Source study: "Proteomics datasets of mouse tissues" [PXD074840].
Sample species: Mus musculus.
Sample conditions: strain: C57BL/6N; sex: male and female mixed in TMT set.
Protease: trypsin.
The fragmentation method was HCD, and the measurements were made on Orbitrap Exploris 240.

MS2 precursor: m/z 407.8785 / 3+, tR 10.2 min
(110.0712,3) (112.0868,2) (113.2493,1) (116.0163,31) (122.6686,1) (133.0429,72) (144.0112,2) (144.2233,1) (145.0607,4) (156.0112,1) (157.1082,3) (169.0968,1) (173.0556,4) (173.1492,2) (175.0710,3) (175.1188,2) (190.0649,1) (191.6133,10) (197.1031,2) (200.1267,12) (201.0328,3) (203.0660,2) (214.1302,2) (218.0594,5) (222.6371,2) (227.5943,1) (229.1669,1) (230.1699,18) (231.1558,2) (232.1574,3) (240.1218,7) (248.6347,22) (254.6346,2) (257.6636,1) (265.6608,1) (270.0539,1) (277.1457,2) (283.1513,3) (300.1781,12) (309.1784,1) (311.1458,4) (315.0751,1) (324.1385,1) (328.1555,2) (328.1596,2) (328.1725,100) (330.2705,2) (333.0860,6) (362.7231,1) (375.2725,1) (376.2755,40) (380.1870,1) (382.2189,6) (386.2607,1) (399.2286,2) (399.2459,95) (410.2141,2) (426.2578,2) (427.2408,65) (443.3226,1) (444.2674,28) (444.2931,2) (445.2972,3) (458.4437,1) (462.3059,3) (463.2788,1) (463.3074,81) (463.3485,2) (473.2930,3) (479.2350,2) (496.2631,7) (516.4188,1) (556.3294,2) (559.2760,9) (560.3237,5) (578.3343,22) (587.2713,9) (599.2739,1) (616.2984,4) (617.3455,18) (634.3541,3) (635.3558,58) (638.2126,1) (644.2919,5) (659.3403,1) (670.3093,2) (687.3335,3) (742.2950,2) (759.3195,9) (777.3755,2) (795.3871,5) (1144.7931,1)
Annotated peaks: 112.0868 (imm R-NH3); 133.0429 (imm C(cam)); 145.0607 (GD-CO internal); 173.0556 (GD internal); 175.0710 (DS-CO internal); 190.0649 (C(+57.02)G-CO internal); 197.1031 (b2-NH3); 203.0660 (DS internal); 214.1302 (b2); 218.0594 (C(+57.02)G internal); 230.1699 (whole tag); 232.1574 (y2++); 300.1781 (a3); 309.1784 (y4-H2O++); 311.1458 (b3-NH3); 328.1725 (b3); 333.0860 (C(+57.02)GD internal); 376.2755 (y1); 399.2459 (a4); 410.2141 (b4-NH3); 427.2408 (b4); 445.2972 (y2-H2O); 463.3074 (y2); 559.2760 (a5); 560.3237 (y3-H2O); 578.3343 (y3); 587.2713 (b5); 616.2984 (a6); 617.3455 (y4-H2O); 635.3558 (y4); 644.2919 (b6); 742.2950 (b7-NH3); 759.3195 (b7); 777.3755 (y5-H2O); 795.3871 (y5)
Ranked matches:
#1 RGNVC(+57.02)GDSK(+229.16), probability 0.99
Modified residues: carbamidomethylation on C5 and a TMT 6/10/11-plex tag on K9; Calculated monoisotopic mass: 1220.6135 Da; Error: +0.2 ppm; Matched intensity: 77%; Cleavages seen: 7 of 8; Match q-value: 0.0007; Protein's organism: Mus musculus; Order not fixed by the main ion series: R1-G2